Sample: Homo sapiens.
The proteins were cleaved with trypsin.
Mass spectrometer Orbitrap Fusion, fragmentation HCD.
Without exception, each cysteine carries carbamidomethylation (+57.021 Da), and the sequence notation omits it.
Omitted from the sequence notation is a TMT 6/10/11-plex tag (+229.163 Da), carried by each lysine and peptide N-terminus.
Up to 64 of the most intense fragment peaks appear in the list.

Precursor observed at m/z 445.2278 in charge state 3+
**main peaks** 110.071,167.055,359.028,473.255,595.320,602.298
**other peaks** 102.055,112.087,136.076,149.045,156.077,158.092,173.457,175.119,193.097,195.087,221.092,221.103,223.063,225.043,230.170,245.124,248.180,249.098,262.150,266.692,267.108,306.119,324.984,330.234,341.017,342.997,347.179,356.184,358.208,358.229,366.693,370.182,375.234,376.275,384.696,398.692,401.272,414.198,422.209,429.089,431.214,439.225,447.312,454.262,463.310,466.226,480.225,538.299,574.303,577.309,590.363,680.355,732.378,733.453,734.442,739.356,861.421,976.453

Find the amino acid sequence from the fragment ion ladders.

With m/z 445.2278 and charge 3+, the precursor has a neutral mass of 1332.662 Da.

y series, C-terminal end first, starting from the mass of water plus a proton (19.018):
y1 175.119: +156.101 = R
y2 262.150: +87.031 = S
y3 375.234: +113.084 = L/I
y4 538.299: +163.065 = Y
y5 595.320: +57.021 = G
y6 732.378: +137.058 = H
y7 861.421: +129.043 = E
y8 976.453: +115.032 = D
The last y ion falls 357.22 short of MH+, which corresponds to Q with the terminal +229.16

b-ion ladder, read starting at the N-terminus, from a single proton (1.007):
b1 358.229: +357.222 = Q with the terminal +229.16
b2 473.255: +115.026 = D
b3 602.298: +129.043 = E
b4 739.356: +137.058 = H

Spectrum assigned to QDEHGYISR (calc. 1332.663 Da). These steps cannot tell L from I.

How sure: 0.99
Matched peaks: E immonium (102.055) | H immonium (110.071) | R-NH3 immonium (112.087) | Y immonium (136.076) | y1-NH3 (158.092) | y1 (175.119) | int. GY-CO (193.097) | int. HG (195.087) | int. GY (221.092) | intact tag (230.170) | y2-NH3 (245.124) | int. EH-H2O (249.098) | y2 (262.150) | int. EH (267.108) | a1 (330.234) | y3-NH3 (358.208) | b1 (358.229) | y6^2 (366.693) | b4^2 (370.182) | y3 (375.234) | b5^2 (398.692) | y7-H2O^2 (422.209) | y7^2 (431.214) | precursor-H2O^3 (439.225) | b2 (473.255) | b6^2 (480.225) | y4 (538.299) | a3 (574.303) | y5-H2O (577.309) | y5 (595.320) | b3 (602.298) | y6 (732.378) | b4 (739.356) | y7 (861.421) | y8 (976.453)